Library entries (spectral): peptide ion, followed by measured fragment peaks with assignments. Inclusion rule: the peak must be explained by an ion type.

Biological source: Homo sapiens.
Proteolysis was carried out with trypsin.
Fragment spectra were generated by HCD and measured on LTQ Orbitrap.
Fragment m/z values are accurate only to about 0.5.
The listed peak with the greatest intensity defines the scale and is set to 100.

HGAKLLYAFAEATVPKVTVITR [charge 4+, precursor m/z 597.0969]
457.28(27) [y8++]
488.32(11) [y4]
489.27(17) [b5-H2O]
507.25(18) [b5]
589.36(35) [y5]
590.40(10) [y5 isotope]
601.34(14) [b11++]
620.30(12) [b6]
688.43(29) [y6]
689.49(16) [y6 isotope]
692.92(10) [y13++]
816.46(16) [y7]
913.60(100) [y8]
914.51(52) [y8 isotope]
1012.61(10) [y9]
Estimated confidence: 99%